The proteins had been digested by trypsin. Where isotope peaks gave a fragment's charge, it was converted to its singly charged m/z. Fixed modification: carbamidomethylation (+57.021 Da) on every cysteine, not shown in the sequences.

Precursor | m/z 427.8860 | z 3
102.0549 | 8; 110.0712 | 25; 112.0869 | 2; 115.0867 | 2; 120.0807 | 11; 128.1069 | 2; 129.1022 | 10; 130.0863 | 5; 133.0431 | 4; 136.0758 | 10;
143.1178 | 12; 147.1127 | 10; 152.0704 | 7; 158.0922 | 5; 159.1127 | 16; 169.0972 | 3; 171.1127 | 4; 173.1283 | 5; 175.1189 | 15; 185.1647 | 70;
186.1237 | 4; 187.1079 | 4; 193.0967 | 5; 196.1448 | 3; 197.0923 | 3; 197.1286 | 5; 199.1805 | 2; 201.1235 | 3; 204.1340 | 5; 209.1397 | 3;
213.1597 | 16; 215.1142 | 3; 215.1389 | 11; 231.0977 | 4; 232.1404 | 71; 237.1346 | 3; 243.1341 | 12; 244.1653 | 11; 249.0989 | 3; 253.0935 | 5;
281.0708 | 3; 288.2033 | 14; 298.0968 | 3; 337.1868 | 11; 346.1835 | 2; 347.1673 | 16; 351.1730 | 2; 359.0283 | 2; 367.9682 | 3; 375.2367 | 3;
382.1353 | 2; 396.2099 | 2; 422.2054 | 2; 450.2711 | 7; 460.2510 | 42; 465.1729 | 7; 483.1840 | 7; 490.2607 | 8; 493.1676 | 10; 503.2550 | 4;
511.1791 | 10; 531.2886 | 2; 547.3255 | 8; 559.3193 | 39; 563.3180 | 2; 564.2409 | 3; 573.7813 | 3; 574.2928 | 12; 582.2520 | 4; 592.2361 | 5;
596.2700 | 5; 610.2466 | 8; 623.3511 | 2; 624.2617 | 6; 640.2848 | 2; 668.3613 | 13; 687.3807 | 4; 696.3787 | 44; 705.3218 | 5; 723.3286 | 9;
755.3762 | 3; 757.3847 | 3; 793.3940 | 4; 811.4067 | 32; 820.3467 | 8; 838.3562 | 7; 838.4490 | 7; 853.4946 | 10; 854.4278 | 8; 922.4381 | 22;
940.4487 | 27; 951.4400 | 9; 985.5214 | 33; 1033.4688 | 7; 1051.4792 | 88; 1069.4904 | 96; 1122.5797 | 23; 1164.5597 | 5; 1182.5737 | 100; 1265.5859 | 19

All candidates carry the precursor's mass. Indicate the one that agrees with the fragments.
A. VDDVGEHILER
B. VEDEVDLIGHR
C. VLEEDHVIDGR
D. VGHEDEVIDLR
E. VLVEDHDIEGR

Answer: C
The counts of b and y ions that match are 2 for A, 2 for B, 12 for C, 3 for D and 5 for E.

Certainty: high, 99%
Matched peaks: y1 = 175.1189, y2 = 232.1404, y3 = 347.1673, y4 = 460.2510, y5 = 559.3193, y6 = 696.3787, y7 = 811.4067, y8 = 940.4487, y9 = 1069.4904, y10 = 1182.5737, b2 = 213.1597, b6 = 723.3286, y1-NH3 = 158.0922, y2-NH3 = 215.1142, y7-H2O = 793.3940, y8-H2O = 922.4381, y9-H2O = 1051.4792, y10-H2O = 1164.5597, b6-H2O = 705.3218, a2 = 185.1647, HV-CO internal = 209.1397, LE-CO internal = 215.1389, HV internal = 237.1346, LE internal = 243.1341, DH internal = 253.0935, EDH internal = 382.1353, EEDH internal = 511.1791, imm E = 102.0549, imm H = 110.0712, imm R-NH3 = 112.0869